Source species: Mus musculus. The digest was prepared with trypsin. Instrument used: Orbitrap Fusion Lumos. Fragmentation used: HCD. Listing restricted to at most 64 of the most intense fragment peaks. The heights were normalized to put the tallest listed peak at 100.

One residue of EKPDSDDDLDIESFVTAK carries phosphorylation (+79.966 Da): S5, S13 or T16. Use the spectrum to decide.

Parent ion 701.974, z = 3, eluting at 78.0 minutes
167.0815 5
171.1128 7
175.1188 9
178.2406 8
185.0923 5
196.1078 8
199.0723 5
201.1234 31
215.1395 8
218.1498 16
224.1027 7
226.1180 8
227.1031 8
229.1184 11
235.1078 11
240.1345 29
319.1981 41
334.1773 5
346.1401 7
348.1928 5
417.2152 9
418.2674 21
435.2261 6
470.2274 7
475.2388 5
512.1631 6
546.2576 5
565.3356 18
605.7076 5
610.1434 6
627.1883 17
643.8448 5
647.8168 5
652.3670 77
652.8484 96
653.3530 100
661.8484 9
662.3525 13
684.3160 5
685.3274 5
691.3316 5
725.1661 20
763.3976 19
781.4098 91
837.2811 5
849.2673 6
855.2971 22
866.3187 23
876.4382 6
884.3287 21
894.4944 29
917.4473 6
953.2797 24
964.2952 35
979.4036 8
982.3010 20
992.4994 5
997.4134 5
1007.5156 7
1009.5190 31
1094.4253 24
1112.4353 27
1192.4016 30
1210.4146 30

The modified residue is S5: EKPDS[Phospho]DDDLDIESFVTAK. The assignment to S5 agrees with y6+ at 652.3670, y7+ at 781.4098 and y9+ at 1009.5190, while the assignment to S13 does not. What is seen for y3+ at 319.1981, y6+ at 652.3670 and y7+ at 781.4098 fits S5 and does not fit T16.

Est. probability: 0.99
Peak identities:
y2-NH3+: 201.1234
y2+: 218.1498
b4-NH3++: 227.1031
internal DL: 229.1184
internal SF: 235.1078
b2-H2O+: 240.1345
y3+: 319.1981
internal SFV: 334.1773
internal FVT: 348.1928
y4+: 418.2674
internal SFVT: 435.2261
b4+: 470.2274
y5+: 565.3356
b10++: 605.7076
internal PDS[Phospho]DD: 610.1434
y6+: 652.3670
internal PDS[Phospho]DDD: 725.1661
y7-H2O+: 763.3976
y7+: 781.4098
b7-H2O+: 849.2673
b8-H3PO4+: 884.3287
y8+: 894.4944
b8-H2O+: 964.2952
b17++: 979.4036
b8+: 982.3010
y9-NH3+: 992.4994
b9-H3PO4+: 997.4134
y9+: 1009.5190
b10-H3PO4+: 1112.4353
b10-H2O+: 1192.4016
b10+: 1210.4146